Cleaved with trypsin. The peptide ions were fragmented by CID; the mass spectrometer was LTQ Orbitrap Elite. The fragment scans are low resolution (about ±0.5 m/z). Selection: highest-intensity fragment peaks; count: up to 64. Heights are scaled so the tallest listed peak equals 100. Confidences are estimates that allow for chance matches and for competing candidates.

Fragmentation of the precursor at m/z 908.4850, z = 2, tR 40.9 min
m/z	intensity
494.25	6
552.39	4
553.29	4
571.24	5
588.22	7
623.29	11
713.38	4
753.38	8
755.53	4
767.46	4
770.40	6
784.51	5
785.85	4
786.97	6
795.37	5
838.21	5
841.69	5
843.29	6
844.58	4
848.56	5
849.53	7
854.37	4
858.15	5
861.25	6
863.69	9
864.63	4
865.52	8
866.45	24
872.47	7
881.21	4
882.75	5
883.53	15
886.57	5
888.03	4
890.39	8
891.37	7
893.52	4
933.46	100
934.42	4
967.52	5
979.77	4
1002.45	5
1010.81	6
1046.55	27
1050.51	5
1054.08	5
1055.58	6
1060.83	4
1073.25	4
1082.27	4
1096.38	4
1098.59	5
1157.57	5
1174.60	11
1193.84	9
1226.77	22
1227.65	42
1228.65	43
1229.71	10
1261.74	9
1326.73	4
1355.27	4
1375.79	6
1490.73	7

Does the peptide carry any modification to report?
No, nothing to report.

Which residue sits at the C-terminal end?
Lysine, i.e. K.

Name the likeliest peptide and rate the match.
LLVDNSQLPNVEEFAK 99%

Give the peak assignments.
y8+ = 933.46, y9+ = 1046.55, b8-NH3+ = 866.45, b8+ = 883.53, y10+ = 1174.60, y5+ = 623.29, y11+ = 1261.74, b11+ = 1193.84, b7-NH3+ = 753.38, b8-H2O+ = 865.52, y13+ = 1490.73, y12+ = 1375.79, b7+ = 770.40, y4+ = 494.25, y10-NH3+ = 1157.57, y14++ = 795.37, y8+ 13C = 934.42

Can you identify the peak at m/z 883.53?
The peak at m/z 883.53 belongs to b8+, i.e. the first 8 residues (LLVDNSQL), charge 1+.

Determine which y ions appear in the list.
y4, y5, y8, y9, y10, y11, y12, y13 and y14.

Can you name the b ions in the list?
b7, b8 and b11.

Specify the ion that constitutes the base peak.
At m/z 933.46: y8+, corresponding to the last 8 residues (PNVEEFAK), charge 1+.